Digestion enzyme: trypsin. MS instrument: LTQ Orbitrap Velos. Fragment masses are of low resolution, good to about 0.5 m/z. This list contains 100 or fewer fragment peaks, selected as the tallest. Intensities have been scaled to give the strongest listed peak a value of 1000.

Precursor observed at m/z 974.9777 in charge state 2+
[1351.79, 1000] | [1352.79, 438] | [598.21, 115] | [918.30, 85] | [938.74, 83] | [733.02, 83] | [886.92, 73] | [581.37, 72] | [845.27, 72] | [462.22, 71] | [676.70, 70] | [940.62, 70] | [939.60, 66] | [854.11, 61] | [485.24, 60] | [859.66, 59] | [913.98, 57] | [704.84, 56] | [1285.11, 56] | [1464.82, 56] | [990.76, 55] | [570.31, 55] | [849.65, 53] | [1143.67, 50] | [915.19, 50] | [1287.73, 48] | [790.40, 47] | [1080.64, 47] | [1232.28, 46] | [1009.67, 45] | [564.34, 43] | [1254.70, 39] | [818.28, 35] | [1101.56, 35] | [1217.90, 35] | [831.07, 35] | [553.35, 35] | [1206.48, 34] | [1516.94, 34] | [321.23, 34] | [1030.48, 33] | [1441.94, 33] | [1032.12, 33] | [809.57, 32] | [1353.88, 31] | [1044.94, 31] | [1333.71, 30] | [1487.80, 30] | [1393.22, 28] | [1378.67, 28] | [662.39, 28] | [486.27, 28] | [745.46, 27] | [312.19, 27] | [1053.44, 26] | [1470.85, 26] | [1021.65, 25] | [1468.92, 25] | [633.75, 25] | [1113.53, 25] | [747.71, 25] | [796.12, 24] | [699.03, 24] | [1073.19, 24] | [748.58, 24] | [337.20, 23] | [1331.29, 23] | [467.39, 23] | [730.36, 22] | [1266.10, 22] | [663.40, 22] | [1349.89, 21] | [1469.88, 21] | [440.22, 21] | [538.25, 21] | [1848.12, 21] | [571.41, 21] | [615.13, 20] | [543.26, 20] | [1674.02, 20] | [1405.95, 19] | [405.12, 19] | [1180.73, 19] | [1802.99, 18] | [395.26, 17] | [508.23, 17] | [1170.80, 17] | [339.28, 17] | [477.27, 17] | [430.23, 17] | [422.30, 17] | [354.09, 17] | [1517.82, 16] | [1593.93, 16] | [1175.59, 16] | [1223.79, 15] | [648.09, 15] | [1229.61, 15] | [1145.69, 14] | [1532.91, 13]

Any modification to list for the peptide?
Yes. Modification(s): propionamide on C7.

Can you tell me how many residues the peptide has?
It contains 16 residues.

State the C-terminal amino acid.
Lysine [K].

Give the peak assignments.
[(462.22, "y3"), (662.39, "y5"), (809.57, "y6"), (938.74, "y7"), (1009.67, "y8"), (1080.64, "y9"), (1254.70, "y10"), (1351.79, "y11"), (1464.82, "y12"), (733.02, "y12(2+)"), (854.11, "y14(2+)"), (918.30, "y15(2+)"), (485.24, "b4"), (598.21, "b5"), (940.62, "b8"), (1287.73, "b11"), (1487.80, "b13"), (1802.99, "b15"), (1333.71, "y11-H2O"), (339.28, "b3-H2O"), (467.39, "b4-H2O"), (581.37, "b5-NH3"), (1470.85, "b13-NH3"), (570.31, "a5"), (1352.79, "y11 iso1")]

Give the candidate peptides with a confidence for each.
LENQLPC(+71.04)AAEFTVWEK (0.90)

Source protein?
Uncharacterized protein (POPTR_008G100600v4, A0ACC0SKU4, Populus trichocarpa), residues 3176 to 3191; the same sequence is also encoded elsewhere (other genes: 3).

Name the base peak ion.
m/z 1351.79 represents y11, namely the last 11 residues (PCAAEFTVWEK), charge 1+.

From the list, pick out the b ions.
b4, b5, b8, b11, b13 and b15.